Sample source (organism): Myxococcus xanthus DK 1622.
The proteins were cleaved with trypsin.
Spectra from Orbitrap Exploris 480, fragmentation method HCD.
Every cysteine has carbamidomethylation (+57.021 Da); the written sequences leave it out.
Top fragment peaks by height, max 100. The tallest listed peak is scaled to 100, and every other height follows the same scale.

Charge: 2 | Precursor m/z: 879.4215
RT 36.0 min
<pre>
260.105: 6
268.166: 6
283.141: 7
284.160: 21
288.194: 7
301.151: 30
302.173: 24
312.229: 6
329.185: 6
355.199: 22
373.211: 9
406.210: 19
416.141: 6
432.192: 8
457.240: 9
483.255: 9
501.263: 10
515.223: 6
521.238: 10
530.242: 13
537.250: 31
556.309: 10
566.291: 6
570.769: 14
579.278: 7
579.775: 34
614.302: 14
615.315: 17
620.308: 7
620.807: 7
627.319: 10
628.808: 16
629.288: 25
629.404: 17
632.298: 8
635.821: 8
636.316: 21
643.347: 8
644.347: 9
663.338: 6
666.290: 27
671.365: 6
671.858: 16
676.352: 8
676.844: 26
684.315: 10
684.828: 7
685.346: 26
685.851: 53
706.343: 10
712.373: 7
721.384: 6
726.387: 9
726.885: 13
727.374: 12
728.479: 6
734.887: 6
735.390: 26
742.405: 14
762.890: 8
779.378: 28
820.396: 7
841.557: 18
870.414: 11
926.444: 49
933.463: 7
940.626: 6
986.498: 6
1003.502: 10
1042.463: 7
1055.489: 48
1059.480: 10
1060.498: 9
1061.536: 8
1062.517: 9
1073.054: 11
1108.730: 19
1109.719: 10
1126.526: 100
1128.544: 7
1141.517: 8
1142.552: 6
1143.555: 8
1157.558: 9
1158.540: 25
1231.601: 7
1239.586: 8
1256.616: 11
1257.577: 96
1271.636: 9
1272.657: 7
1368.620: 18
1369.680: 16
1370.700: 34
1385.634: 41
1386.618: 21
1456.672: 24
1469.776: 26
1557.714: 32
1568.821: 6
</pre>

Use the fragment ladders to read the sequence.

At charge 2+, a precursor m/z of 879.4215 gives a neutral mass of 1756.828 Da.

y series, read from the C-terminus, beginning at water plus a proton (19.018):
y ion 406.210: +387.192 = a gap (residues unknown)
y ion 537.250: +131.040 = M
y ion 666.290: +129.040 = E
y ion 779.378: +113.088 = L/I
y ion 926.444: +147.066 = F
y ion 1055.489: +129.045 = E
y ion 1126.526: +71.037 = A
y ion 1257.577: +131.051 = M
y ion 1385.634: +128.057 = Q
y ion 1456.672: +71.038 = A
y ion 1557.714: +101.042 = T
Remaining mass between the last y ion and MH+: 200.12 = a gap (could be L/I + S, or T + V, in either order)

b series read N-terminus first; origin at a proton (1.007):
b ion 302.173: +301.166 = a gap (residues unknown)
b ion 373.211: +71.038 = A
b ion 501.263: +128.052 = Q
b ion 632.298: +131.035 = M

Putting the steps together: [gap 200.12]TAQMAEFLEM[gap 387.192]. This is not a full sequence. Leu and Ile weigh the same, so both are written L.

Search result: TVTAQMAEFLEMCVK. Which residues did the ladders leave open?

Gap 200.12 -> TV (200.116)
Gap 387.192 -> C[+57.0215]VK (387.194)
Calculated mass 1756.820 Da; observed 1756.828 Da.

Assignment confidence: good
Peak labels: 406.210 y3, 537.250 y4, 666.290 y5, 779.378 y6, 926.444 y7, 1055.489 y8, 1126.526 y9, 1257.577 y10, 629.288 y10 2+, 1385.634 y11, 1456.672 y12, 1557.714 y13, 302.173 b3, 373.211 b4, 501.263 b5, 632.298 b6, 1368.620 y11-NH3, 684.315 y11-H2O 2+, 820.396 y14-NH3 2+, 284.160 b3-H2O, 355.199 b4-H2O, 483.255 b5-H2O, 614.302 b6-H2O, 685.346 b7-H2O, 870.414 precursor-H2O 2+, 260.105 int. QM, 283.141 int. TAQ-H2O, 301.151 int. TAQ, 432.192 int. TAQM, 521.238 int. FLEM
Likely co-fragmented peptide: VKEAQSVNEGDVLVVLG [z=2] - 288.194 y3, 556.309 b5, 742.405 b7, 1256.616 b12